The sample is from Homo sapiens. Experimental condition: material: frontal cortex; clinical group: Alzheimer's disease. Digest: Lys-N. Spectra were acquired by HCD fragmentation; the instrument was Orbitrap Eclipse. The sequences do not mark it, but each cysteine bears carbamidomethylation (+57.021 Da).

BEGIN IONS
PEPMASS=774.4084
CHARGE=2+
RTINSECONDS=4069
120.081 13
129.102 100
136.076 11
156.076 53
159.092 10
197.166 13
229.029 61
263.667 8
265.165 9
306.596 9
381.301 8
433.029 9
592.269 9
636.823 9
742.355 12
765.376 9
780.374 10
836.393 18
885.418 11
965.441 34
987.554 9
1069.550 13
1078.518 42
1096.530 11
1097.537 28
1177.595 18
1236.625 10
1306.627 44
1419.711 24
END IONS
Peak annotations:
mz,ion
592.27,y6
836.39,y8 +IM
965.44,y9 +E
1078.52,y10 +I
1177.60,y11 +V
1306.63,y12 +E
1419.71,y13 +I
Proposed peptide: KIEVIEIMTDRGSG - firm
Modifications: none | Calculated monoisotopic mass: 1546.8025 Da | Precursor mass error: -0.2 ppm | Explained intensity: 31% | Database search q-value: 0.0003 | Order not shown by the fragments: I7-M8, T9-G14